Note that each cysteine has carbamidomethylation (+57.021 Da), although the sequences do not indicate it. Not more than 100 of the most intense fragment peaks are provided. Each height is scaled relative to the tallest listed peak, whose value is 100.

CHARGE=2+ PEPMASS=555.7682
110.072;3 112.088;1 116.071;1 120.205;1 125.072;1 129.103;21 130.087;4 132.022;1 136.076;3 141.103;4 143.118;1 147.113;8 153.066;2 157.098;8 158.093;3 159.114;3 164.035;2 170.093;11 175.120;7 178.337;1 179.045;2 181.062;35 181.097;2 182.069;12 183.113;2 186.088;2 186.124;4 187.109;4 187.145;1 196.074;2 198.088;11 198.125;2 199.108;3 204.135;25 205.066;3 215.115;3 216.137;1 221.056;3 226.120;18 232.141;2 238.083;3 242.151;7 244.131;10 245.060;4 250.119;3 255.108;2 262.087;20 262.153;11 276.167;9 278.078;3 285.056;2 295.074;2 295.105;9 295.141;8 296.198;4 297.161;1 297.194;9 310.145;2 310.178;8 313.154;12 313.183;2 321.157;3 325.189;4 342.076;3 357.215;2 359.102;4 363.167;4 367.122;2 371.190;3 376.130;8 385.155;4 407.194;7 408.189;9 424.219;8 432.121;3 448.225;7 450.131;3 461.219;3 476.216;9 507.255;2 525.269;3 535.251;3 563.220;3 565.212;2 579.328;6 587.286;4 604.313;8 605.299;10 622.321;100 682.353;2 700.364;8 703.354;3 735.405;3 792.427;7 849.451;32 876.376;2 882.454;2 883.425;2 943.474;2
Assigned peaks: y1 +K 147.113; y2 +Y 310.178; y3 +N 424.219; y4 +T 525.269; y5 +P 622.321; y6 +I 735.405; y7 +G 792.427; y8 +G 849.451; b2 +NM[+15.9949] 262.087; b4 +GG 376.130; y1-H2O 129.103; y1-NH3 130.087; y3-NH3 407.194; y4-H2O 507.255; y5-H2O 604.313; y5-NH3 605.299; b2-CH4SO 198.088; b2-NH3 245.060; b3-CH4SO 255.108; b4-NH3 359.102; int. PTN-H2O 295.141; int. PTN 313.154; int. GGIP 325.189; int. PTNY 476.216; immonium Y 136.076
Ranked matches:
* NM[+15.9949]GGIPTNYK [secure]
Precursor error: +3.9 ppm | Share of listed intensity explained: 48% | Bond coverage: 8 of 9 | Protein: Succinate dehydrogenase [ubiquinone] flavoprotein subunit, mitochondrial (SDHA, P31040) | Neutral mass: 1109.522 Da | Stretches of unproven order: N1-M2

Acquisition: Sample: Homo sapiens. Ions fragmented via HCD.